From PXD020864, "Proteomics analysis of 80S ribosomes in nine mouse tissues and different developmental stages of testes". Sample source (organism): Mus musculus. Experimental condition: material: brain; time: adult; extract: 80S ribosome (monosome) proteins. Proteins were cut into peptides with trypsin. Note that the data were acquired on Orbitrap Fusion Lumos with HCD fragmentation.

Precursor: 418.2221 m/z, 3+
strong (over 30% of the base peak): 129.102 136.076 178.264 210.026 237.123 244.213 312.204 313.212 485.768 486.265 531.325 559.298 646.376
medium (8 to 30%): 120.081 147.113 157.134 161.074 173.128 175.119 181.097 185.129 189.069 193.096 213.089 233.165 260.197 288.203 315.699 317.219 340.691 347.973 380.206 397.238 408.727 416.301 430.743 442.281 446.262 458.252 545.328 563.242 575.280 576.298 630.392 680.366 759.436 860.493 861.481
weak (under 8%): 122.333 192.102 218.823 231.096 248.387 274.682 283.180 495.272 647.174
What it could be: {"TYQTEVDKLR": "near certain"}
Formula: C54H89N15O19; Precursor mass error: -1.2 ppm; Backbone bonds with an ion: 8 of 9; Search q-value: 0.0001; Order not fixed by the main ion series: Y2-Q3
What each peak is: 136.076 (imm. Y); 175.119 (y1); 237.123 (a2); 288.203 (y2); 315.699 (y5²⁺); 416.301 (y3); 430.743 (y7²⁺); 485.768 (y8-H2O²⁺); 486.265 (y8-NH3²⁺); 531.325 (y4); 576.298 (y9²⁺); 630.392 (y5); 759.436 (y6); 860.493 (y7)